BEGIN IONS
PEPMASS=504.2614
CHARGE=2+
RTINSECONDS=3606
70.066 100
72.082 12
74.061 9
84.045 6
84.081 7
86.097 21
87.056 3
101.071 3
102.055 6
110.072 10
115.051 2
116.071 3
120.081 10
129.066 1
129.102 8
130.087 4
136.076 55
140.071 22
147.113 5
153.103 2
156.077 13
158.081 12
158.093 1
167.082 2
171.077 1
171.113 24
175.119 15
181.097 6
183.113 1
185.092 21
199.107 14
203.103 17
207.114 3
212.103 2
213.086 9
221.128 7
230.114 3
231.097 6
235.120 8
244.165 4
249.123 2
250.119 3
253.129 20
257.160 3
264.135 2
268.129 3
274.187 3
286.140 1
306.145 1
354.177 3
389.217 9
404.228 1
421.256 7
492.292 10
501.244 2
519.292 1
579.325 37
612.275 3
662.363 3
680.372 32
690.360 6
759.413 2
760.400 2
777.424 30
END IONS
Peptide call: ETPTSAFVR [0.99]
Modifications: none
Formula: C44H70N12O15
Theoretical neutral mass: 1006.5084 Da
Error: -0.1 ppm
Observed mass: 1006.508 Da
Fragment matches: 70.066 -> immonium P | 72.082 -> immonium V | 74.061 -> immonium T | 84.045 -> immonium E-H2O | 102.055 -> a1 | 120.081 -> immonium F | 158.093 -> y1-NH3 | 171.113 -> internal TP-CO | 175.119 -> y1 | 181.097 -> internal TP-H2O | 199.107 -> internal TP | 203.103 -> a2 | 213.086 -> b2-H2O | 231.097 -> b2 | 257.160 -> y2-NH3 | 268.129 -> internal PTS-H2O | 274.187 -> y2 | 286.140 -> internal PTS | 306.145 -> internal SAF | 389.217 -> y7++ | 404.228 -> y3-NH3 | 421.256 -> y3 | 492.292 -> y4 | 579.325 -> y5 | 662.363 -> y6-H2O | 680.372 -> y6 | 759.413 -> y7-H2O | 760.400 -> y7-NH3 | 777.424 -> y7

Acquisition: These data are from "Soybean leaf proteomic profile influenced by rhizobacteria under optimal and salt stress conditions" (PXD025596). Organism: Glycine max. Proteins were subjected to digestion with trypsin. Instrument for these spectra: Q Exactive HF.